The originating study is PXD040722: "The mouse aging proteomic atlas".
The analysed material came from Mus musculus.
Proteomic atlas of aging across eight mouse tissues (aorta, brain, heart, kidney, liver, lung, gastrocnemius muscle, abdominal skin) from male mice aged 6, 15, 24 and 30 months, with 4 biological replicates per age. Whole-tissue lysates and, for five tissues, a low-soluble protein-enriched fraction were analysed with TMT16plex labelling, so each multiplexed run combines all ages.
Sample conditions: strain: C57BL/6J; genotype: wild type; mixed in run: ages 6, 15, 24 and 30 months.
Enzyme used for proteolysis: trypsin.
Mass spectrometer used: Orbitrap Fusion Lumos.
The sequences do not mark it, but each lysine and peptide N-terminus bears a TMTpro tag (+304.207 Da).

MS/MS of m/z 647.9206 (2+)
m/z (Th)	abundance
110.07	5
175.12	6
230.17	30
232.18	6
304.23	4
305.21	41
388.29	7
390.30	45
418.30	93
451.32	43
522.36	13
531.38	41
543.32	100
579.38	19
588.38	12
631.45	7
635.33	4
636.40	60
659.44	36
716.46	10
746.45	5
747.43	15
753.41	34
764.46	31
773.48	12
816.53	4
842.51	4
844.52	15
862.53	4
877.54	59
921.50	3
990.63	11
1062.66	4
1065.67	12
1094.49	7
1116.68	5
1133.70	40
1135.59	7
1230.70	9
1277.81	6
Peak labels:
m/z 418.30: b1
m/z 636.40: y4
m/z 877.54: y6
m/z 390.30: a1
m/z 451.32: y1
m/z 531.38: b2
m/z 305.21: tag ion
m/z 659.44: b3
m/z 764.46: y5
m/z 579.38: y3
m/z 747.43: y5-NH3
m/z 844.52: b6
m/z 522.36: y2
m/z 773.48: b5
m/z 716.46: b4
m/z 631.45: a3
m/z 816.53: a6
Best match: ILQGGAK (confident, 99%)
PTMs: only the fixed ones
Chemical formula: C46[13C]14H105N11[15N]4O15
Monoisotopic mass: 1293.8266 Da
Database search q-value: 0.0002